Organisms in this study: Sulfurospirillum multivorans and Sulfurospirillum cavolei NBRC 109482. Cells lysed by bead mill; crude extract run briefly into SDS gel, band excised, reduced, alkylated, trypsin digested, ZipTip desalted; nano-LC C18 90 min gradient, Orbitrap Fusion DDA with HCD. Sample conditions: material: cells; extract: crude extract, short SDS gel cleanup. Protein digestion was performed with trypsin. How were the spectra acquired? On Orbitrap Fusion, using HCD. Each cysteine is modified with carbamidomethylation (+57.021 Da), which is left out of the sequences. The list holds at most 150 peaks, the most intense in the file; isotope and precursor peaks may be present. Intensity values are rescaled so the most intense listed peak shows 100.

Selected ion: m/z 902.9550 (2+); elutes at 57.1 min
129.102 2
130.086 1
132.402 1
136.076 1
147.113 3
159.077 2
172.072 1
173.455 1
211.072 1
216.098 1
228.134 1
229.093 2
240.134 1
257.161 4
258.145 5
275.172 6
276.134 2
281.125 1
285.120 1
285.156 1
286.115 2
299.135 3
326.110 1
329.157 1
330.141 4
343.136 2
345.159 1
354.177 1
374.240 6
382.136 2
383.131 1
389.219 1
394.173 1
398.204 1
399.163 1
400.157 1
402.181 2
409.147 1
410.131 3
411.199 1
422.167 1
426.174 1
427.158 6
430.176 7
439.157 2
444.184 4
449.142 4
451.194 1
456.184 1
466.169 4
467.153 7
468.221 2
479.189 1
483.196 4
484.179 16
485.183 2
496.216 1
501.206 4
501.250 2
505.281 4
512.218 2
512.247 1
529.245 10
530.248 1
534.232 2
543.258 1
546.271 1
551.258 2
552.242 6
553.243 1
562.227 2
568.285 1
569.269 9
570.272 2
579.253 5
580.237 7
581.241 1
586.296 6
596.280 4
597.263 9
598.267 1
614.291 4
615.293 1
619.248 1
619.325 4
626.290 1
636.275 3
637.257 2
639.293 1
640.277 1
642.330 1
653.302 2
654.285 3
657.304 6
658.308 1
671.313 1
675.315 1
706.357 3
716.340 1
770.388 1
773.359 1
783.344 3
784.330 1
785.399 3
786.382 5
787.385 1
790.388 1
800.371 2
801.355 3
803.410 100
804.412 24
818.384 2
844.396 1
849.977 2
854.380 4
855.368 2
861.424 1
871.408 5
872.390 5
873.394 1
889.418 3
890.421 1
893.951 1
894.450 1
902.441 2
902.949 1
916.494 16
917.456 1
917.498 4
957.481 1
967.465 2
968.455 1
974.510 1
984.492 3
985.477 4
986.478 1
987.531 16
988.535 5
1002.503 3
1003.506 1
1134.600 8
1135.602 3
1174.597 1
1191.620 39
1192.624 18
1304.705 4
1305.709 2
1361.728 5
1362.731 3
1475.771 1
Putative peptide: TGGNNGIGFAIPSNMVQK
Estimated probability: 0.99
PTMs: none
Molecular formula: C77H125N23O25S
Backbone bonds with an ion: 16 of 17
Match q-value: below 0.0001
Protein match: Periplasmic serine endoprotease (SMUL_1965, A0AA86ALV4)
Organism: Sulfurospirillum multivorans
Ions assigned: 147.113: y(1) +K | 275.172: y(2) +Q | 374.240: y(3) +V | 505.281: y(4) +M | 619.325: y(5) +N | 706.357: y(6) +S | 803.410: y(7) +P | 916.494: y(8) +I | 987.531: y(9) +A | 1134.600: y(10) +F | 1191.620: y(11) +G | 1304.705: y(12) +I | 1361.728: y(13) +G | 1475.771: y(14) +N | 159.077: b(2) +TG | 216.098: b(3) +G | 330.141: b(4) +N | 444.184: b(5) +N | 501.206: b(6) +G | 614.291: b(7) +I | 671.313: b(8) +G | 818.384: b(9) +F | 889.418: b(10) +A | 1002.503: b(11) +I | 129.102: y(1)-H2O | 130.086: y(1)-NH3 | 257.161: y(2)-H2O | 258.145: y(2)-NH3 | 785.399: y(7)-H2O | 786.382: y(7)-NH3 | 1174.597: y(11)-NH3 | 426.174: b(5)-H2O | 427.158: b(5)-NH3 | 483.196: b(6)-H2O | 484.179: b(6)-NH3 | 596.280: b(7)-H2O | 597.263: b(7)-NH3 | 653.302: b(8)-H2O | 654.285: b(8)-NH3 | 800.371: b(9)-H2O | 801.355: b(9)-NH3 | 871.408: b(10)-H2O | 872.390: b(10)-NH3 | 984.492: b(11)-H2O | 985.477: b(11)-NH3 | 586.296: a(7) | 790.388: a(9) | 861.424: a(10) | 974.510: a(11) | 893.951: p-H2O++ | 172.072: internal GN | 228.134: internal VQ | 229.093: internal NN | 276.134: internal GFA | 281.125: internal PSN-H2O | 285.156: internal NGI | 286.115: internal GNN | 299.135: internal PSN | 343.136: internal GGNN | 345.159: internal NMV | 389.219: internal IGFA | 430.176: internal PSNM | 529.245: internal PSNMV | 657.304: internal PSNMVQ | 485.183: b(6)-NH3 isotope | 530.248: internal PSNMV isotope | 598.267: b(7)-NH3 isotope | 615.293: b(7) isotope | 658.308: internal PSNMVQ isotope | 787.385: y(7)-NH3 isotope | 804.412: y(7) isotope | 873.394: b(10)-NH3 isotope | 890.421: b(10) isotope | 894.450: p-H2O++ isotope | 917.498: y(8) isotope | 986.478: b(11)-NH3 isotope | 988.535: y(9) isotope | 1003.506: b(11) isotope | 1135.602: y(10) isotope | 1192.624: y(11) isotope | 1305.709: y(12) isotope | 1362.731: y(13) isotope